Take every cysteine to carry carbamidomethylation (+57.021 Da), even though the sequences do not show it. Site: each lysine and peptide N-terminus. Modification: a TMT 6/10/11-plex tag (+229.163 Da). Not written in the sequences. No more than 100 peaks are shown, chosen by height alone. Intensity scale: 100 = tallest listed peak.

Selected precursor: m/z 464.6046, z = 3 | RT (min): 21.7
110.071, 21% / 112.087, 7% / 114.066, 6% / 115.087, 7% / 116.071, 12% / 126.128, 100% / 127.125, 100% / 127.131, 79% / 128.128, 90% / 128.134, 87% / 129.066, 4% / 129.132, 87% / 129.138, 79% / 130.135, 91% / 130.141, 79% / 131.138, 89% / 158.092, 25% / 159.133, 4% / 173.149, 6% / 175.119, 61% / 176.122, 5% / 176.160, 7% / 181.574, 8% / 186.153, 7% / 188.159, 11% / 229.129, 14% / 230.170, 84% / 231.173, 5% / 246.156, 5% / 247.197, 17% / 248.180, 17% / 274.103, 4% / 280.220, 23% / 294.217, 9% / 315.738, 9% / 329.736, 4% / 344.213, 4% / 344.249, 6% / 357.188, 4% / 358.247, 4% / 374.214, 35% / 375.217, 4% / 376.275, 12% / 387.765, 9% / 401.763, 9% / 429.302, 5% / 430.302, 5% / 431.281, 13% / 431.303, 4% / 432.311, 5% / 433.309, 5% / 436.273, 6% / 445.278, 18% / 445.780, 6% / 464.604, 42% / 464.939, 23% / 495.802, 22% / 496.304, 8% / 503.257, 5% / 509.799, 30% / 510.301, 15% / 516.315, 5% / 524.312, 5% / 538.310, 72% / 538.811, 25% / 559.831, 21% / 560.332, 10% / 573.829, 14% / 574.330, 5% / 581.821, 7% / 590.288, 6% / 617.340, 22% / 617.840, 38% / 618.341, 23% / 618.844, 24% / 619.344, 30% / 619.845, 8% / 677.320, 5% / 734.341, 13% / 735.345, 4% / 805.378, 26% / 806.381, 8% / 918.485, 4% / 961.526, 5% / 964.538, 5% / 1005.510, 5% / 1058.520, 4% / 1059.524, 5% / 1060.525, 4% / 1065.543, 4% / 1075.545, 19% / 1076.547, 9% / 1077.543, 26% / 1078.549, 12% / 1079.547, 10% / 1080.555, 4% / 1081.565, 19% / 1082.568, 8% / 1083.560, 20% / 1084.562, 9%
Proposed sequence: KAGSSEGAAR
Confidence in the match: 99%
Modifications: only the fixed ones
Chemical formula: C52[13C]8H104N16[15N]2O19
Monoisotopic mass: 1390.7934 Da
Mass error: -1.0 ppm
Intensity explained: 71%
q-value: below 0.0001
Observed mass: 1390.792 Da
Order taken from the database: none
Annotated peaks: 175.119 y1 | 246.156 y2 | 374.214 y4 | 503.257 y5 | 590.288 y6 | 677.320 y7 | 734.341 y8 | 805.378 y9 | 294.217 b1(2+) | 329.736 b2(2+) | 358.247 b3(2+) | 401.763 b4(2+) | 445.278 b5(2+) | 509.799 b6(2+) | 538.310 b7(2+) | 573.829 b8(2+) | 158.092 y1-NH3 | 229.129 y2-NH3 | 357.188 y4-NH3 | 436.273 b5-H2O(2+) | 464.604 prec(3+) | 274.103 internal SEG | 112.087 Imm-R-NH3 | 230.170 whole tag | 126.128 reporter | 127.125 reporter | 127.131 reporter | 128.128 reporter | 128.134 reporter | 129.132 reporter | 129.138 reporter | 130.135 reporter | 130.141 reporter | 131.138 reporter | 176.122 y1 13C | 231.173 whole tag 13C | 375.217 y4 13C | 445.780 b5(2+) 13C | 464.939 prec(3+) 13C | 510.301 b6(2+) 13C | 538.811 b7(2+) 13C | 574.330 b8(2+) 13C | 735.345 y8 13C | 806.381 y9 13C

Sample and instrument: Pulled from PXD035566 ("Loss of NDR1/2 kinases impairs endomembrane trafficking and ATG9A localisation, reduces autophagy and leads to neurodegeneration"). The sample was obtained from Mus musculus. Sample conditions: strain: C57BL/6J background; material: hippocampus; time: postnatal day 20; extract: total proteome (phospho-enrichment flow-through), high-pH reversed-phase fraction; tmt mix: 5 control and 5 Ndr1/2 double knockout hippocampi; fraction: high-pH fraction 4. Proteins were subjected to digestion with trypsin. How were the spectra acquired? On Orbitrap Eclipse, using HCD.